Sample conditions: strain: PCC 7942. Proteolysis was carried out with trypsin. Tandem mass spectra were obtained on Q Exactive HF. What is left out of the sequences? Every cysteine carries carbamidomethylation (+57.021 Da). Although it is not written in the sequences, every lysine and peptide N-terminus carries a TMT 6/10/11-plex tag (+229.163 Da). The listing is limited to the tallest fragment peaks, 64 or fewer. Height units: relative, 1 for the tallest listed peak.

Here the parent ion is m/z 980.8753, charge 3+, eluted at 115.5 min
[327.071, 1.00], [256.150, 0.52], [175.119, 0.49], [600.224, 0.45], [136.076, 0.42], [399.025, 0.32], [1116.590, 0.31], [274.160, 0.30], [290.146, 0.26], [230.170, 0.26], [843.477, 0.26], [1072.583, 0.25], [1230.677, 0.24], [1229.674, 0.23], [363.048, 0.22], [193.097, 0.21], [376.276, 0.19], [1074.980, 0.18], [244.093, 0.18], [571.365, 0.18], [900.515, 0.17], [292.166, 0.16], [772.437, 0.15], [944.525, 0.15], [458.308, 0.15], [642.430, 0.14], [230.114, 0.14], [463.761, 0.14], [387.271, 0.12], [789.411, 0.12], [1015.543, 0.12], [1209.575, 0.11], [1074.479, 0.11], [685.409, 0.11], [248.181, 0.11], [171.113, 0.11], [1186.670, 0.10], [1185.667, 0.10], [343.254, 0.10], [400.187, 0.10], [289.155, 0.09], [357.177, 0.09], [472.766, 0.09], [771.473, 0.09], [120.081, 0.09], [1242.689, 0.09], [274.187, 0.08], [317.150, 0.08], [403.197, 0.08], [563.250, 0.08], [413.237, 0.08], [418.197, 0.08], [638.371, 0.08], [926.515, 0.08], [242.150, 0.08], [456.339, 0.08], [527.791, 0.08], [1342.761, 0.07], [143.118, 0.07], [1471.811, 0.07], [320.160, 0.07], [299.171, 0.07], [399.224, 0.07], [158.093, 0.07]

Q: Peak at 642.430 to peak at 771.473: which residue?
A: They sit 129.043 apart, and that matches glutamate (E) (residue mass 129.043).

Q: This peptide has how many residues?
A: Its length is 25 residues.

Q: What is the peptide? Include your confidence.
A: LLDNSATQLGLDQLITDEEALALVR
Probability correct: 99%
Also possible: none close

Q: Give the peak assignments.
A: 175.12: y1, 274.19: y2, 387.27: y3, 458.31: y4, 642.43: y6, 771.47: y7, 900.52: y8, 1015.54: y9, 1116.59: y10, 1229.67: y11, 1342.76: y12, 343.25: b1, 456.34: b2, 571.37: b3, 685.41: b4, 772.44: b5, 843.48: b6, 944.53: b7, 1072.58: b8, 1185.67: b9, 1242.69: b10, 158.09: y1-NH3, 926.52: b7-H2O, 299.17: int(QLG), 357.18: int(LDQ), 399.22: int(LGLD), 230.17: intact tag, 1186.67: b9 13C, 1230.68: y11 13C

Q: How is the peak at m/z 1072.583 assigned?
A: The ion b8 gives the peak at m/z 1072.583; it corresponds to the first 8 residues (LLDNSATQ), charge 1+.

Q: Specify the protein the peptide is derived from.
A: ATPase (Synpcc7942_2071, Q31LG8), residues 330 to 354; number of other genes with the same peptide: 1.